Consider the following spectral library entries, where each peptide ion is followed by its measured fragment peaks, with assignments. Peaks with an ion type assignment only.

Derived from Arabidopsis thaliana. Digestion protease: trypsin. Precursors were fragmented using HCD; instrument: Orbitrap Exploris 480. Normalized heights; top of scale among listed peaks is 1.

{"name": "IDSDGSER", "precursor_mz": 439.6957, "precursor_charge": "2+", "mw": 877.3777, "peaks": [[175.120,0.194,"y1"],[201.124,0.352,"a2"],[229.119,0.200,"b2"],[448.216,0.587,"y4"],[563.243,0.133,"y5"],[650.276,0.857,"y6"],[747.294,0.226,"y7-H2O"],[765.304,1.000,"y7"]]}
Est. probability: 0.99

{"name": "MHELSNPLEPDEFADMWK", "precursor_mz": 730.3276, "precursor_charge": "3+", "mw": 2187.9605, "peaks": [[120.081,0.035,"imm(F)"],[129.103,0.055,"y1-H2O"],[130.086,0.049,"y1-NH3"],[147.113,0.061,"y1"],[159.092,0.083,"imm(W)"],[183.150,0.114,"int PL-CO"],[211.145,0.060,"int PL"],[213.088,0.099,"int PD"],[245.077,0.043,"int DE"],[269.108,0.088,"b2"],[333.193,0.059,"y2"],[340.188,0.078,"int PLE"],[342.132,0.091,"int EPD"],[347.654,0.039,"b6-H2O^2+"],[398.150,0.070,"b3"],[405.186,0.064,"b7^2+"],[464.234,0.052,"y3"],[511.236,0.088,"b4"],[569.749,0.121,"y9^2+"],[579.258,0.087,"y4"],[598.268,0.055,"b5"],[650.298,0.128,"y5"],[675.264,0.155,"int PDEFAD"],[694.299,0.269,"b6-H2O"],[712.310,1.000,"b6"],[797.368,0.098,"y6"],[926.411,0.098,"y7"],[1041.437,0.118,"y8"],[1051.483,0.053,"b9"],[1138.489,0.424,"y9"],[1249.518,0.067,"y10-H2O"],[1250.531,0.072,"y10-H2O isotope"],[1267.542,0.090,"y10"]]}
Est. probability: 0.99

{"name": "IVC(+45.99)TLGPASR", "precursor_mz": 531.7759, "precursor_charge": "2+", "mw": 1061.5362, "peaks": [[175.119,0.058,"y1"],[185.165,0.663,"a2"],[187.145,0.092,"int TL-CO"],[197.129,0.017,"int TL-H2O"],[213.160,0.309,"b2"],[215.140,0.306,"int TL"],[223.058,0.028,"int C(+45.99)T-CO"],[233.042,0.018,"int C(+45.99)T-H2O"],[251.053,0.033,"int C(+45.99)T"],[262.152,0.012,"y2"],[272.162,0.011,"int TLG"],[332.111,0.024,"int VC(+45.99)T-H2O"],[342.197,0.012,"y7-H2O^2+"],[350.122,0.019,"int VC(+45.99)T"],[362.157,0.028,"b3"],[413.215,0.031,"y4-NH3"],[430.242,0.097,"y4"],[435.210,0.012,"a4"],[445.194,0.033,"b4-H2O"],[463.204,0.018,"b4"],[470.236,0.052,"y5-NH3"],[487.263,0.427,"y5"],[600.348,0.194,"y6"],[701.396,0.177,"y7"],[832.385,0.047,"y8-H2O"],[850.393,1.000,"y8"],[949.466,0.193,"y9"]]}
Est. probability: 0.99

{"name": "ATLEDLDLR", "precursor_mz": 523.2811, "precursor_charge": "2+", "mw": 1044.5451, "peaks": [[145.098,0.453,"a2"],[155.082,0.141,"b2-H2O"],[173.093,0.352,"b2"],[175.120,0.039,"y1"],[187.145,0.321,"int TL-CO"],[197.129,0.074,"int TL-H2O"],[215.140,0.300,"int TL"],[243.134,0.153,"int LE"],[245.077,0.035,"int ED"],[268.166,0.238,"b3-H2O"],[340.150,0.034,"int LED-H2O"],[358.161,0.120,"int LED"],[386.205,0.040,"y3-NH3"],[403.231,0.330,"y3"],[516.315,0.348,"y4"],[631.342,0.731,"y5"],[742.374,0.175,"y6-H2O"],[760.385,1.000,"y6"],[856.446,0.027,"y7-NH3"],[873.469,0.628,"y7"],[974.518,0.066,"y8"]]}
Est. probability: 0.99

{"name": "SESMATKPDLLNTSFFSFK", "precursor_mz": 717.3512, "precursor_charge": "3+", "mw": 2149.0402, "peaks": [[120.081,0.248,"imm(F)"],[129.103,0.726,"y1-H2O"],[147.113,0.122,"y1"],[189.088,1.000,"a2"],[191.086,0.100,"int SM-CO"],[213.088,0.121,"int PD"],[217.082,0.991,"b2"],[219.081,0.133,"int SM"],[230.150,0.423,"int TK"],[286.105,0.263,"b3-H2O"],[290.119,0.096,"int SMA"],[304.115,0.267,"b3"],[326.172,0.108,"int PDL"],[381.213,0.202,"y3"],[391.165,0.185,"int SMAT"],[488.179,0.119,"b5-H2O"],[675.351,0.169,"y5"],[762.384,0.264,"y6"],[763.908,0.119,"y13-NH3^2+"],[863.434,0.273,"y7"],[967.495,0.210,"y17^2+"],[977.477,0.382,"y8"],[1090.560,0.193,"y9"],[1397.707,0.141,"y12-H2O"],[1415.718,0.665,"y12"]]}
Est. probability: 0.99

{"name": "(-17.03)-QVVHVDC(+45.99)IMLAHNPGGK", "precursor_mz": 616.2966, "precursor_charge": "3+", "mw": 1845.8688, "peaks": [[129.103,1.000,"y1-H2O"],[130.087,0.184,"y1-NH3"],[147.113,0.333,"y1"],[183.113,0.064,"a2"],[305.160,0.084,"y6^2+"],[310.178,0.152,"b3"],[358.209,0.163,"y4"],[447.236,0.096,"b4"],[472.253,0.094,"y5"],[609.311,0.163,"y6"],[661.332,0.110,"b6"],[680.350,0.182,"y7"],[793.434,0.154,"y8"],[810.330,0.260,"b7"],[923.412,0.273,"b8"],[1054.457,0.146,"b9"]]}
Est. probability: 0.99